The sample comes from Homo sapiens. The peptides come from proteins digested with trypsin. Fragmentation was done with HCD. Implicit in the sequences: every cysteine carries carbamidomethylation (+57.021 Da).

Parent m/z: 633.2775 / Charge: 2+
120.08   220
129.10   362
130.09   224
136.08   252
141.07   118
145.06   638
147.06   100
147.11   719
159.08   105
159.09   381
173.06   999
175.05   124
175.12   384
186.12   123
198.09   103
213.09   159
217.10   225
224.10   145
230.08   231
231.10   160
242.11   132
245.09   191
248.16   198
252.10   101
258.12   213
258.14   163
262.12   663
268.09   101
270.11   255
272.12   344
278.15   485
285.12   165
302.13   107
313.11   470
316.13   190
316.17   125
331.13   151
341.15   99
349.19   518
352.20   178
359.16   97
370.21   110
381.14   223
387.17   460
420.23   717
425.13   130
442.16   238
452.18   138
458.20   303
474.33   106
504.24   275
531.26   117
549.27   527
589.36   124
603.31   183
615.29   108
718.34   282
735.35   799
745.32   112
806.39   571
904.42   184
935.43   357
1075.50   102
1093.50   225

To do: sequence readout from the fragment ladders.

The precursor ion (m/z 633.2775, charge 2+) has a neutral mass of 1264.540 Da.

y series, C-terminal residue first, counted from water plus a proton (19.018):
y1 147.11: +128.09 = K
y2 278.15: +131.04 = M
y3 349.19: +71.04 = A
y4 420.23: +71.04 = A
y5 549.27: +129.04 = E
y6 735.35: +186.08 = W
y7 806.39: +71.04 = A
y8 935.43: +129.04 = E
y10 1093.50: +158.07 = maybe A + S, or G + T; order not shown
From the last y ion to the whole peptide (MH+): 172.05 = maybe D + G; order not shown

We read the b series from the N-terminus, starting from a proton (1.007):
b ion 173.06: +172.05 = maybe D + G; order not shown
b ion 230.08: +57.02 = G
b ion 331.13: +101.05 = T

From these steps alone: (172.05 Da)GTEAWEAAMK.

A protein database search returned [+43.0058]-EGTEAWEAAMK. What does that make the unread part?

172.05 = [+43.0058]-E (calculated 172.048)
The whole peptide comes to 1264.539 Da, against 1264.540 measured.

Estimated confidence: very strong
Explained peaks: 129.10 [y1-H2O] | 130.09 [y1-NH3] | 141.07 [internal GT-H2O] | 145.06 [a1] | 147.11 [y1] | 159.08 [internal GT] | 159.09 [imm. W] | 173.06 [b1] | 213.09 [internal TE-H2O] | 230.08 [b2] | 231.10 [internal TE] | 258.12 [internal AW] | 272.12 [internal EAA] | 278.15 [y2] | 302.13 [internal TEA] | 313.11 [b3-H2O] | 316.13 [internal WE] | 331.13 [b3] | 349.19 [y3] | 359.16 [internal GTEA] | 387.17 [internal EAW] | 420.23 [y4] | 442.16 [b4-H2O] | 458.20 [internal AWEA] | 531.26 [y5-H2O] | 549.27 [y5] | 735.35 [y6] | 806.39 [y7] | 935.43 [y8] | 1093.50 [y10]